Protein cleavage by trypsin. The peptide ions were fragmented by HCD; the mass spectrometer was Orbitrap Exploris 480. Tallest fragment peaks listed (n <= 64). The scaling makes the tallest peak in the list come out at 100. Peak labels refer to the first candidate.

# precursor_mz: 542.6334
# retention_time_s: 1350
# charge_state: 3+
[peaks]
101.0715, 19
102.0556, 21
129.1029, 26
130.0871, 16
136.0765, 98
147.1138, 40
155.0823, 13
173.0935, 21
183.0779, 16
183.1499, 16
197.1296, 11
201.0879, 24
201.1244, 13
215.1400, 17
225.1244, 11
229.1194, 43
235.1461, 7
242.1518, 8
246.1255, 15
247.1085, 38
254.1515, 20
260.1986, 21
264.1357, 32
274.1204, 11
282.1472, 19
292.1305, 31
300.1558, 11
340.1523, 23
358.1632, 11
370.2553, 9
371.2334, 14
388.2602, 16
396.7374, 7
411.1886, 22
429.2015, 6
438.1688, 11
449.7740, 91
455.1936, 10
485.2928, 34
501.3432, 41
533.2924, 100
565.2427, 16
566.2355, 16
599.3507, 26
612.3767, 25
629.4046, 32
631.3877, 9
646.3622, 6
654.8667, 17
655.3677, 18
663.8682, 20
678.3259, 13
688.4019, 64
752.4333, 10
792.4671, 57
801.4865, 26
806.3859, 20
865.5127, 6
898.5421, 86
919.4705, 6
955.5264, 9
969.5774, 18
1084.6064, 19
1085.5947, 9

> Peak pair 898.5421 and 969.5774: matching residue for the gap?
Between the peaks lies a gap of 71.0353, matching alanine (A), for which the residue mass is 71.0371.

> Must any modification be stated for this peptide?
No, none to report.

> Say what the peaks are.
147.1138 [y1] | 688.4019 [y6] | 801.4865 [y7] | 898.5421 [y8] | 449.7740 [y8++] | 969.5774 [y9] | 485.2928 [y9++] | 1084.6064 [y10] | 599.3507 [y11++] | 663.8682 [y12++] | 201.0879 [b2] | 300.1558 [b3] | 429.2015 [b4] | 129.1029 [y1-H2O] | 130.0871 [y1-NH3] | 654.8667 [y12-H2O++] | 183.0779 [b2-H2O] | 282.1472 [b3-H2O] | 411.1886 [b4-H2O] | 102.0556 [a1] | 173.0935 [a2] | 340.1523 [internal ELD-H2O] | 358.1632 [internal ELD] | 655.3677 [y12-H2O++ isotope]

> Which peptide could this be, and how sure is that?
EAVELDAPIGENLKK
Estimated probability: 0.99

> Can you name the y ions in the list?
y1, y6, y7, y8, y9, y10, y11 and y12.

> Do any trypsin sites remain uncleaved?
Count: 1. Location: after K14.